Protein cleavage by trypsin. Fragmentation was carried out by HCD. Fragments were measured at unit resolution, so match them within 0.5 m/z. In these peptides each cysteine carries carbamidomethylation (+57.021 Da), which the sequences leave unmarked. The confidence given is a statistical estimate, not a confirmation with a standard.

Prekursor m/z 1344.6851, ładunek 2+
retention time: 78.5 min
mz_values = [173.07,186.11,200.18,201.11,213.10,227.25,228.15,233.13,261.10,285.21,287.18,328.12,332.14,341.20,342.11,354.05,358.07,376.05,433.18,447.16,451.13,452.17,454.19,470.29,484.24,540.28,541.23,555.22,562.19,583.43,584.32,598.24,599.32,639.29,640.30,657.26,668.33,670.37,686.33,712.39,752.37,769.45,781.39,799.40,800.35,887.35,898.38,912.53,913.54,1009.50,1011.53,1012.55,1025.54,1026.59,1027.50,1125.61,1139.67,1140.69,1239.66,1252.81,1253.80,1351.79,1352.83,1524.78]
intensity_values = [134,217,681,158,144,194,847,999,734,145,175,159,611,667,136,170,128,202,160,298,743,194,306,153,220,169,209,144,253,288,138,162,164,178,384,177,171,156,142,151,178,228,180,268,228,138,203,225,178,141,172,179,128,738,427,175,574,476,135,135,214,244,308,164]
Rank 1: NIILEEGKEILVGDVGQTVDDPYAT
Probability correct: 99%
Molecular formula: C118H190N28O43
Share of listed intensity explained: 44%
Cleavages seen: 12 of 24
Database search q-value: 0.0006
Observed mass: 2687.356 Da
Termini: one end was not made by the enzyme
Peak identities: y2-H2O = 173.07, a2 = 200.18, b2 = 228.15, b3 = 341.20, y3 = 354.05, y4-H2O = 433.18, y4 = 451.13, y4 isotope = 452.17, b4 = 454.19, b5 = 583.43, b5 isotope = 584.32, b6 = 712.39, b7-NH3 = 752.37, b7 = 769.45, y9 or b9-NH3 = 1009.50, b9 = 1026.59, b9 isotope = 1027.50, b10 = 1139.67, b10 isotope = 1140.69, b11 = 1252.81, b12 = 1351.79